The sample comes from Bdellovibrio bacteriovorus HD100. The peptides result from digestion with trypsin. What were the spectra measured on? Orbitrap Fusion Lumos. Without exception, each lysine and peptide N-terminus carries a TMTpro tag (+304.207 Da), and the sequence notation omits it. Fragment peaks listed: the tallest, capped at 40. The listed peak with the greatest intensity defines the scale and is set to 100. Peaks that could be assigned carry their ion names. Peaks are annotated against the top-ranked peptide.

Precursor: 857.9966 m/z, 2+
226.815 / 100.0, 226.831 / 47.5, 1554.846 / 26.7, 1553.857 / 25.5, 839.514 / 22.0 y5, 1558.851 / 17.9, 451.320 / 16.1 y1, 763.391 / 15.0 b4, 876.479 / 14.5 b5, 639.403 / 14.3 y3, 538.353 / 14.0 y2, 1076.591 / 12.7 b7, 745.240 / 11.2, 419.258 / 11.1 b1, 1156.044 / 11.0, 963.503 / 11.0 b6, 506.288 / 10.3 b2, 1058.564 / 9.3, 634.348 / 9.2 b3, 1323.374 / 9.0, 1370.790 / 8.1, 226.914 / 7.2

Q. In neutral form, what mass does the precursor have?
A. 1713.979 Da; that is (m/z − 1.00728) times 2.

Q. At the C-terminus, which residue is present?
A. K, lysine.

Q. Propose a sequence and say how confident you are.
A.
  NSQEISLTSK	99%

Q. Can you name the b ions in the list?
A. b1, b2, b3, b4, b5, b6 and b7.

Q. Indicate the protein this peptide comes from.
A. Putative 2-component transcriptional regulator (Bd2575, Q6MK38), residues 122 to 131.

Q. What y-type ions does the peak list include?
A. y1, y2, y3 and y5.